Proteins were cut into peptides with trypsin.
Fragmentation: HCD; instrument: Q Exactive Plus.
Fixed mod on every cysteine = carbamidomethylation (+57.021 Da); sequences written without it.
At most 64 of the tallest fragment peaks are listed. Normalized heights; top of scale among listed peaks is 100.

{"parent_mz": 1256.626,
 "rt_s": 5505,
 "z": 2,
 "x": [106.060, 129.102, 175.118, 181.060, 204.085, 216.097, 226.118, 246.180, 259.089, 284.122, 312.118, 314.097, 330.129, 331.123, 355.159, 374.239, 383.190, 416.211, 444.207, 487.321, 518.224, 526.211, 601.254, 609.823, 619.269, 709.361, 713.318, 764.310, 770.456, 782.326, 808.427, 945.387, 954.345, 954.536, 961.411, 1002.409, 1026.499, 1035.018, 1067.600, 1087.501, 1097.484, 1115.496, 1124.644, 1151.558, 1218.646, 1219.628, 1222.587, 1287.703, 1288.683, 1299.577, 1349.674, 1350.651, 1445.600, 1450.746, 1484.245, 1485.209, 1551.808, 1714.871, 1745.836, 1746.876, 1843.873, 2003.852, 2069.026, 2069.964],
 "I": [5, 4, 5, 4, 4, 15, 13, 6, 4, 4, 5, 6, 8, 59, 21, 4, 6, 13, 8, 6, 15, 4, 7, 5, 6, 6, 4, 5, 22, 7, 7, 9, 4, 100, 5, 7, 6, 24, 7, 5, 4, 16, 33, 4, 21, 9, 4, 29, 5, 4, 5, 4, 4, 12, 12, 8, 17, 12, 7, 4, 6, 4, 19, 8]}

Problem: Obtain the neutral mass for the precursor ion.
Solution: The calculation (m/z − 1.00728) × 2 returns 2511.237 Da.

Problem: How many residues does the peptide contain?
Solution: 21 residues in total.

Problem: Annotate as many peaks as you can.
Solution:
246.180 → y2+
374.239 → y3+
487.321 → y4+
770.456 → y6+
954.536 → y8+
1124.644 → y10+
1287.703 → y11+
1551.808 → y13+
1714.871 → y14+
2069.026 → y17+
1035.018 → y17++
216.097 → b2+
331.123 → b3+
444.207 → b4+
961.411 → b8+
1445.600 → b12+
129.102 → y1-H2O+
1026.499 → y17-NH3++
314.097 → b3-NH3+
416.211 → a4+
226.118 → int PQ
355.159 → int PQE
518.224 → int PQEY
619.269 → int PQEYT
709.361 → int PSPWLQ

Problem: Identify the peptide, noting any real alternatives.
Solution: SQDIPQEYTYYGIPSPWLQVK
How sure: confident
Also possible: none found

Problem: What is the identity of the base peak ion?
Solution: m/z 954.536 is assigned as y8+, that is, the last 8 residues (PSPWLQVK), charge 1+.

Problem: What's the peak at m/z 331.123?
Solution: m/z 331.123 represents b3+, namely the first 3 residues (SQD), charge 1+.